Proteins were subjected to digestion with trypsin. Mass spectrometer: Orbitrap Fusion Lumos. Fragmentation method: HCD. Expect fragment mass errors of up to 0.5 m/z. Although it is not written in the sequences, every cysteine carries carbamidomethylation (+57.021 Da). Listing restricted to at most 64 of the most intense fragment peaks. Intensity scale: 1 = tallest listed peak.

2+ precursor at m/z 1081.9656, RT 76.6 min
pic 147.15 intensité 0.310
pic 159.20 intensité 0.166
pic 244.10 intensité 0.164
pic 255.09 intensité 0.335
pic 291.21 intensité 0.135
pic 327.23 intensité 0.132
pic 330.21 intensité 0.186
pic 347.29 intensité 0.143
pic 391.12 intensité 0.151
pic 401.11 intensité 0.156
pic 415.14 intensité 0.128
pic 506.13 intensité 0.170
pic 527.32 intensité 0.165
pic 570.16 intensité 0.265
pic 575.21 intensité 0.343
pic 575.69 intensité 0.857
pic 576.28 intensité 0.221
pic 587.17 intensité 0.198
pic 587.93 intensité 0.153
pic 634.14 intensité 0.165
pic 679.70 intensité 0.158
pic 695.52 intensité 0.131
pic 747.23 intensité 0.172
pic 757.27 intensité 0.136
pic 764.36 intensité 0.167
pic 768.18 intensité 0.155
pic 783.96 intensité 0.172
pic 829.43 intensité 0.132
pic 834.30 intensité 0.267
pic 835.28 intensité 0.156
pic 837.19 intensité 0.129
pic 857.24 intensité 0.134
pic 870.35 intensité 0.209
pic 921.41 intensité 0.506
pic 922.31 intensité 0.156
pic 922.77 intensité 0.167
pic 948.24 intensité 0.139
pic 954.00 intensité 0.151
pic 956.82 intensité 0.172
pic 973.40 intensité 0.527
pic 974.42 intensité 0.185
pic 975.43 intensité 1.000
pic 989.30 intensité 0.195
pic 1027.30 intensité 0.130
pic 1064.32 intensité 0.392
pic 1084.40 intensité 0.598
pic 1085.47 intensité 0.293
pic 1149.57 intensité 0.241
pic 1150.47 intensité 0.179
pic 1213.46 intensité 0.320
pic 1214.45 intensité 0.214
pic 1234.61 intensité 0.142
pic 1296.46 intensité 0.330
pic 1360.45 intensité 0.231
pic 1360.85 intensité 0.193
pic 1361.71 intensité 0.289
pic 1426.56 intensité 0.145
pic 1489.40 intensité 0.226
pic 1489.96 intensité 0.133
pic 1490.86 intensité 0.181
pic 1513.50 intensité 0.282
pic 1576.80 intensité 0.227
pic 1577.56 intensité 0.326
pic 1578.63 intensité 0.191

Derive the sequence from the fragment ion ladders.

Precursor: m/z 1081.9656; charge: 2+; neutral mass: 2161.917 Da.

With water plus a proton (19.018) as the starting point, the y ladder from the C-terminus reads:
y1 147.15: +128.13 = K/Q
y2 244.10: +96.95 = P
y3 391.12: +147.02 = perhaps F, or M(+15.99)
y4 506.13: +115.01 = D
y5 634.14: +128.01 = K/Q
y6 747.23: +113.09 = L/I
y7 834.30: +87.07 = S
y8 921.41: +87.11 = S
y9 1084.40: +162.99 = Y
y10 1213.46: +129.06 = E
y11 1360.45: +146.99 = perhaps F, or M(+15.99)
y12 1489.40: +128.95 = E
MH+ minus the last y ion: 673.52 = an unassigned stretch

The steps fix [673.52 Da]E[146.99 Da]EYSSL(K/Q)D[147.02 Da]P(K/Q), where a mass stands for residues that they leave open. Any L could be I.

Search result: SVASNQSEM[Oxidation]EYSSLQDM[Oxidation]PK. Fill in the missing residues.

- SVASNQS: calculated 673.303, observed 673.52
- M[Oxidation]: calculated 147.035, observed 146.99
- M[Oxidation]: calculated 147.035, observed 147.02
Peptide mass: 2161.914 Da (calculated).

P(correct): 99%
Peak labels:
| m/z | ion |
|---|---|
| 147.15 | y1+ |
| 244.10 | y2+ |
| 391.12 | y3+ |
| 506.13 | y4+ |
| 570.16 | b6-NH3+ |
| 587.17 | b6+ |
| 634.14 | y5+ |
| 747.23 | y6+ |
| 834.30 | y7+ |
| 835.28 | y7+ isotope |
| 921.41 | y8+ |
| 922.31 | y8+ isotope |
| 989.30 | y17++ |
| 1084.40 | y9+ |
| 1085.47 | y9+ isotope |
| 1213.46 | y10+ |
| 1214.45 | y10+ isotope |
| 1360.45 | y11+ |
| 1489.40 | y12+ |